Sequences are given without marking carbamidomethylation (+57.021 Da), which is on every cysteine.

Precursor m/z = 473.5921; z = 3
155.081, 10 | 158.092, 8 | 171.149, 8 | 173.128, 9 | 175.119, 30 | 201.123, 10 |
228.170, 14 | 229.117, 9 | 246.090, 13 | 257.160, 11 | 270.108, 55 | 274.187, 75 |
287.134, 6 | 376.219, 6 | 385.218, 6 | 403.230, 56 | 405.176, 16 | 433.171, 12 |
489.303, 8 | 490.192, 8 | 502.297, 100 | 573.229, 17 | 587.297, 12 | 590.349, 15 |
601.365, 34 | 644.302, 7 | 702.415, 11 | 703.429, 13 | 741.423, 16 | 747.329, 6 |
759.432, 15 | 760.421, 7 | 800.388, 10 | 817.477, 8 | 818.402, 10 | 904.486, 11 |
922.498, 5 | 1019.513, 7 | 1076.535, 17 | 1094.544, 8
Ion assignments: y1 +R = 175.119, y2 +V = 274.187, y3 +E = 403.230, y4 +V = 502.297, y5 +V = 601.365, y6 +T = 702.415, y7 +G = 759.432, y8 +Y = 922.498, y10 +GD = 1094.544, b2 +VK = 228.170, b8 = 818.402, y1-NH3 = 158.092, y2-NH3 = 257.160, y3-H2O = 385.218, y7-H2O = 741.423, y8-H2O = 904.486, y9-H2O = 1019.513, y10-H2O = 1076.535, y11-H2O 2+ = 587.297, b8-H2O = 800.388, internal PG = 155.081, internal TV-CO = 173.128, internal TV = 201.123, internal VE = 229.117, internal PGD = 270.108, internal PGDY = 433.171, internal PGDYG = 490.192
Call: VKPGDYGTVVEVR (very strong)
Calculated mass: 1417.7565 Da
Explained intensity: 81%
Measured neutral mass: 1417.754 Da
Order not shown by the fragments: V1-K2, G4-D5

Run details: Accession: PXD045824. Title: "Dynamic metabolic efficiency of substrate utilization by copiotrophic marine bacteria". Species listed for the study: Alteromonas macleodii and Ruegeria pomeroyi DSS-3. Sample conditions: strain: DSS-3; material: cells; medium: acetate. The digestion used trypsin. MS/MS acquired on Orbitrap Fusion.